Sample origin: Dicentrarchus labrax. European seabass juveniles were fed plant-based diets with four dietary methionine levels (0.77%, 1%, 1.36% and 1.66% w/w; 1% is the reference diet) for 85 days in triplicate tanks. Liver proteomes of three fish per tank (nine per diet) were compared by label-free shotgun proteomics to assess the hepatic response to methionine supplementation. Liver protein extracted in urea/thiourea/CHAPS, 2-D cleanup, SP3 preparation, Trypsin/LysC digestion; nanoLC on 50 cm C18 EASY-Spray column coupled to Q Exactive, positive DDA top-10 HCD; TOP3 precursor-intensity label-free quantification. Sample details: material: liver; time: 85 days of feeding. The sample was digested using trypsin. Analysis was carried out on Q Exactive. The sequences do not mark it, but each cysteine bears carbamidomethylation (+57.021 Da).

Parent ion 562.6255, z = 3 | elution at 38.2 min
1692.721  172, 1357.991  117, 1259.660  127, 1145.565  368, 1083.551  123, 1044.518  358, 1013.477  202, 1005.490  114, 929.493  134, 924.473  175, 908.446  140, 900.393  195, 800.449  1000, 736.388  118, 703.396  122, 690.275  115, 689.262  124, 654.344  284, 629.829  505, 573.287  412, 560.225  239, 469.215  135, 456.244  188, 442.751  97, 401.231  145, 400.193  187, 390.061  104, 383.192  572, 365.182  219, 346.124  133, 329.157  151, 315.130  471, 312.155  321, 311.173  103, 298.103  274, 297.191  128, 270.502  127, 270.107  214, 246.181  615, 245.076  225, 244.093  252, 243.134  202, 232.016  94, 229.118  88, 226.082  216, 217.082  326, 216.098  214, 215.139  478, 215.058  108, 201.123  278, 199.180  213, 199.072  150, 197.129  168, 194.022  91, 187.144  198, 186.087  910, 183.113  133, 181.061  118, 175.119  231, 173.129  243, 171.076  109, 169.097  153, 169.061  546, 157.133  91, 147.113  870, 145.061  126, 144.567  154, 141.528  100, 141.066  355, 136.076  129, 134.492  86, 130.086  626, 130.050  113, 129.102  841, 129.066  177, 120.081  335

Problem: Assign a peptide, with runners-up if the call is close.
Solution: ANEILTDEPAKEEVK
Chance of being right: 99%

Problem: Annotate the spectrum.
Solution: 129.102 is y1-H2O | 130.086 is y1-NH3 | 147.113 is y1 | 169.061 is b2-NH3 | 186.087 is b2 | 246.181 is y2 | 297.191 is int. PAK | 298.103 is b3-NH3 | 315.130 is b3 | 346.124 is int. TDE | 456.244 is y8-H2O^2 | 573.287 is y10^2 | 629.829 is y11^2 | 654.344 is int. PAKEEV | 703.396 is y6 | 800.449 is y7 | 929.493 is y8 | 1044.518 is y9 | 1145.565 is y10

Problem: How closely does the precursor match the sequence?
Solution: Expected m/z 562.6246; deviation +1.6 ppm.

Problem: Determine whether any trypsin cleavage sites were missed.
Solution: Total missed: 1 (after K11).